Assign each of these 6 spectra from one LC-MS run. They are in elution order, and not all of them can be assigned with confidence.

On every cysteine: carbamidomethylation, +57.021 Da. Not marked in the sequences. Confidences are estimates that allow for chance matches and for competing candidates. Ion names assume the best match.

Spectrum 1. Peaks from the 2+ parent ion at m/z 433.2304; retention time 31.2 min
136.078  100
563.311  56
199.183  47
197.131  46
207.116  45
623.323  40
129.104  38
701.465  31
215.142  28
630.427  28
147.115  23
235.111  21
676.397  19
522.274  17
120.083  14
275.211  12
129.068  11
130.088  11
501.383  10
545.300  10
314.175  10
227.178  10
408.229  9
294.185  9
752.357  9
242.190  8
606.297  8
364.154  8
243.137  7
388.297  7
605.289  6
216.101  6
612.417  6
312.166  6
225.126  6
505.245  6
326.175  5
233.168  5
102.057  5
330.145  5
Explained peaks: 102.057 is a1 | 120.083 is imm F | 129.104 is y1-H2O | 130.088 is y1-NH3 | 147.115 is y1 | 215.142 is a2 | 225.126 is b2-H2O | 243.137 is b2 | 294.185 is y2 | 312.166 is y5^2+ | 326.175 is b3-H2O | 330.145 is internal-TNN | 408.229 is y3 | 505.245 is y4-NH3 | 522.274 is y4 | 606.297 is y5-NH3 | 623.323 is y5
Peptide call: EITNNFK, 0.95
Precursor error: +14.0 ppm
Intensity explained: 32%
Species: Carnobacterium maltaromaticum
Neutral mass: 864.446 Da
Order taken from the database: E1-I2
Looks chimeric with: YAELLKK, 2+, precursor 432.77. Ions: 235.111 is b2 | 275.211 is y2 | 364.154 is b3 | 388.297 is y3 | 501.383 is y4 | 630.427 is y5 | 701.465 is y6

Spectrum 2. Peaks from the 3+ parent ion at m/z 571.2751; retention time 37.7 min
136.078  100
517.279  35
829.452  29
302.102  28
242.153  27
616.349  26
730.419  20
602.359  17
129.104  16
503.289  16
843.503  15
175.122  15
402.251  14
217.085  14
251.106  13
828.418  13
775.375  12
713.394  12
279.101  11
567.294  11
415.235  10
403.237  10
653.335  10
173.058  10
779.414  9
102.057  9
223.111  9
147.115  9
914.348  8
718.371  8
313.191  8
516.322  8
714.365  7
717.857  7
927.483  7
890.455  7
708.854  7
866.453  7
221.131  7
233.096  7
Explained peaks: -
Peptide call: no peptide assigned
Neutral mass: 1710.803 Da

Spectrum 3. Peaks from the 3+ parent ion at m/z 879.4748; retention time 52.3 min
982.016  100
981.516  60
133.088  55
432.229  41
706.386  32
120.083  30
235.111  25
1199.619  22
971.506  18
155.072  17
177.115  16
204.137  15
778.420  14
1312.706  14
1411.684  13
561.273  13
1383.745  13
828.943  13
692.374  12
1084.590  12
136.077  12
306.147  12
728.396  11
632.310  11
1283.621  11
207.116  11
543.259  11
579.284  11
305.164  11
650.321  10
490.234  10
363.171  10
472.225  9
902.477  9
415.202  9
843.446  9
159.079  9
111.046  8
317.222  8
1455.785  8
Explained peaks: -
Peptide call: no confident match
Neutral mass: 2635.403 Da

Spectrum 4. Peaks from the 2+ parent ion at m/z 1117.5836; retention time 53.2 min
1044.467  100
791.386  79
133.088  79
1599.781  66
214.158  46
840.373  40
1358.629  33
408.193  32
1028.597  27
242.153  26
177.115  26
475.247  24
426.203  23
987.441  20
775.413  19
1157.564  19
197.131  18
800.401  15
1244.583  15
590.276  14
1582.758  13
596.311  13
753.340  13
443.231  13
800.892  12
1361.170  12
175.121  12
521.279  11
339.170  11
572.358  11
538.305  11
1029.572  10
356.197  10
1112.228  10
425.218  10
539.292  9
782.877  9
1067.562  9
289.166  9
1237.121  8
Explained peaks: -
Peptide call: not identified
Neutral mass: 2233.153 Da

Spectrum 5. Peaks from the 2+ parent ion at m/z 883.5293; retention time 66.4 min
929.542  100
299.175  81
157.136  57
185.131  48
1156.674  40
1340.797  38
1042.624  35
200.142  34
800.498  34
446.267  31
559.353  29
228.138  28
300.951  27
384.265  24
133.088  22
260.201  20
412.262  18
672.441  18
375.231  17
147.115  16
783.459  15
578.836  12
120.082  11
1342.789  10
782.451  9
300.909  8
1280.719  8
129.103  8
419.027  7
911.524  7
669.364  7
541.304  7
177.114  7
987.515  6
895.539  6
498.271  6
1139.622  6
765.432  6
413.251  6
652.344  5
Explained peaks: -
Peptide call: unknown
Neutral mass: 1765.044 Da

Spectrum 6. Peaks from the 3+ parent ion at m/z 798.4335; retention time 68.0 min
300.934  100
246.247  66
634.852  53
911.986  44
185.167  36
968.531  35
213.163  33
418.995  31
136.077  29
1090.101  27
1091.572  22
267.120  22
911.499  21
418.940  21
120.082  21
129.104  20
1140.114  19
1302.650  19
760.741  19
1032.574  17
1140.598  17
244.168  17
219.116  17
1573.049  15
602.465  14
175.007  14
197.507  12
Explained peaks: -
Peptide call: not identified
Neutral mass: 2392.279 Da

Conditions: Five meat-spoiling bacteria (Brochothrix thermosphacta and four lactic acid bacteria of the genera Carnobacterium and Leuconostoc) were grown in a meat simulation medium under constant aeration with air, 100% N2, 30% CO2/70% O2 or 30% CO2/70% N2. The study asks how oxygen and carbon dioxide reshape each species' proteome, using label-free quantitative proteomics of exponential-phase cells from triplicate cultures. Conditions of this sample: material: bacterial cells; medium: meat simulation medium; time: exponential growth phase. The proteins had been digested by trypsin. Acquired on Q Exactive HF-X with HCD.